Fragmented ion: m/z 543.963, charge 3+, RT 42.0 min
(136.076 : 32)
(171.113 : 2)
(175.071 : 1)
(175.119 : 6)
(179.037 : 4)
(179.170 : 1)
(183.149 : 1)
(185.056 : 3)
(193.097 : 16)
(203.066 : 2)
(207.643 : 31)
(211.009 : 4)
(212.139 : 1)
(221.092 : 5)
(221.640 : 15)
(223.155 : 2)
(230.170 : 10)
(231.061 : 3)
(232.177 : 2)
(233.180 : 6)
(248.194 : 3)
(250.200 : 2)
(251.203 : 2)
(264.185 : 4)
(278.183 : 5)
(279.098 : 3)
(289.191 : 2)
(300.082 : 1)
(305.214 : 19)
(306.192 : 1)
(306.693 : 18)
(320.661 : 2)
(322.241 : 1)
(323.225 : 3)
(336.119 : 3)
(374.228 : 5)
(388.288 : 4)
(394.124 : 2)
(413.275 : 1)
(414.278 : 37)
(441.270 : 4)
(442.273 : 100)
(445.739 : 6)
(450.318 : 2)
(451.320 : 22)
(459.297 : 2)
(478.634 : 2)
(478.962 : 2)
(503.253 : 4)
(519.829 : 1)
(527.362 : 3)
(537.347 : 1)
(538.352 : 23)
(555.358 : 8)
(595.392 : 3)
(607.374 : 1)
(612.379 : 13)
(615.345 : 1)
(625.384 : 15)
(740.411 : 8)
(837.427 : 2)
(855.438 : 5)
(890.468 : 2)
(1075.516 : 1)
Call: (tmtpro)-HIGYDDSSK(tmtpro) (prob. 99%)
Modified residues: a TMTpro tag on the N-terminus and a TMTpro tag on K9
Calculated mass: 1628.8655 Da
Cleavages seen: 8 of 8
Source protein: S-adenosylmethionine synthase isoform type-2 (Mat2a, Q3THS6)
Position in protein: 89-97
Taxon: Mus musculus
Precursor neutral mass: 1628.867 Da
Order not fixed by the main ion series: none
Peak identities:
(136.076 : 32) "immonium Y"
(171.113 : 2) "internal IG"
(175.071 : 1) "internal SS"
(175.119 : 6) "n/a"
(179.037 : 4) "n/a"
(179.170 : 1) "n/a"
(183.149 : 1) "n/a"
(185.056 : 3) "internal DS-H2O"
(193.097 : 16) "internal GY-CO"
(203.066 : 2) "internal DS"
(207.643 : 31) "n/a"
(211.009 : 4) "n/a"
(212.139 : 1) "n/a"
(221.092 : 5) "internal GY"
(221.640 : 15) "b1^2"
(223.155 : 2) "n/a"
(230.170 : 10) "n/a"
(231.061 : 3) "internal DD"
(232.177 : 2) "n/a"
(233.180 : 6) "n/a"
(248.194 : 3) "n/a"
(250.200 : 2) "n/a"
(251.203 : 2) "n/a"
(264.185 : 4) "n/a"
(278.183 : 5) "b2^2"
(279.098 : 3) "internal YD"
(289.191 : 2) "n/a"
(300.082 : 1) "n/a"
(305.214 : 19) "tag ion"
(306.192 : 1) "n/a"
(306.693 : 18) "b3^2"
(320.661 : 2) "n/a"
(322.241 : 1) "n/a"
(323.225 : 3) "n/a"
(336.119 : 3) "internal GYD"
(374.228 : 5) "n/a"
(388.288 : 4) "n/a"
(394.124 : 2) "internal YDD"
(413.275 : 1) "n/a"
(414.278 : 37) "a1"
(441.270 : 4) "n/a"
(442.273 : 100) "b1"
(445.739 : 6) "b5^2"
(450.318 : 2) "n/a"
(451.320 : 22) "y1"
(459.297 : 2) "n/a"
(478.634 : 2) "n/a"
(478.962 : 2) "n/a"
(503.253 : 4) "b6^2"
(519.829 : 1) "n/a"
(527.362 : 3) "a2"
(537.347 : 1) "b2-H2O"
(538.352 : 23) "y2"
(555.358 : 8) "b2"
(595.392 : 3) "n/a"
(607.374 : 1) "y3-H2O"
(612.379 : 13) "b3"
(615.345 : 1) "n/a"
(625.384 : 15) "y3"
(740.411 : 8) "y4"
(837.427 : 2) "y5-H2O"
(855.438 : 5) "y5"
(890.468 : 2) "b5"
(1075.516 : 1) "y7"

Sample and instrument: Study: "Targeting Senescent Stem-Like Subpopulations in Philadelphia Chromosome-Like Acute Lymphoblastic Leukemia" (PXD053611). Organism: Mus musculus. The study looks for mechanisms of therapeutic escape in CRLF2-rearranged Ph-like acute lymphoblastic leukemia patient-derived xenografts treated in vivo with the JAK inhibitor ruxolitinib. Leukemia cells harvested at five treatment timepoints from two xenograft models were combined in one TMT16 phosphoproteomics pool. The pool was fractionated, and each run is one fraction. The digesting enzyme was trypsin. Run on Q Exactive HF, fragmented with HCD.